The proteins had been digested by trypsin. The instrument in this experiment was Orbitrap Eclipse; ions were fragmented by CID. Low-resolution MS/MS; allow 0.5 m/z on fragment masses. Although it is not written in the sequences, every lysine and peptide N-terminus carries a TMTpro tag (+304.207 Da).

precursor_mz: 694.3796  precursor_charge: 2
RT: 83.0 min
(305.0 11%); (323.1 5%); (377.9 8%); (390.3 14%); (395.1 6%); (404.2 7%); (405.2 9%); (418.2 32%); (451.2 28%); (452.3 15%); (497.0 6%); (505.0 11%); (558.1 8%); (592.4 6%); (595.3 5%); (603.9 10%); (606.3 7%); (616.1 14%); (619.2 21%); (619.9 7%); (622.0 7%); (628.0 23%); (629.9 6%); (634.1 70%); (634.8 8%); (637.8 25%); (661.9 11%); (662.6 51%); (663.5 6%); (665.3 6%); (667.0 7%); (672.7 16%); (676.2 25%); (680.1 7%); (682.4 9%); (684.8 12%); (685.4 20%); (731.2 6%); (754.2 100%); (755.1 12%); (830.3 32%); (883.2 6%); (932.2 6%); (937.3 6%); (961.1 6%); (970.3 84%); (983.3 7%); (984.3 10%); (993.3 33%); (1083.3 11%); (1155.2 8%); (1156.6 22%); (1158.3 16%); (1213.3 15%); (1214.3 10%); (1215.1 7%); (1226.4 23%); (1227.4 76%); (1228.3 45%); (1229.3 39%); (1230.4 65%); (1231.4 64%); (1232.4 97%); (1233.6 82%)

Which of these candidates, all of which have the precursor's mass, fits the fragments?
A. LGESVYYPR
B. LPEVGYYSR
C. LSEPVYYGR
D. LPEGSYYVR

Pick C, LSEPVYYGR.

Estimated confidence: 99%
Fragment matches: [(754.2, "y6"), (970.3, "y8"), (634.1, "b3"), (993.3, "b6"), (418.2, "b1"), (830.3, "b5"), (1156.6, "b7"), (685.4, "prec-H2O²⁺"), (1213.3, "b8"), (390.3, "a1"), (616.1, "b3-H2O"), (755.1, "y6 iso1"), (505.0, "b2"), (1214.3, "b8 iso1"), (377.9, "y3-NH3 or y6²⁺"), (558.1, "y4"), (606.3, "a3"), (395.1, "y3"), (731.2, "b4"), (883.2, "y7")]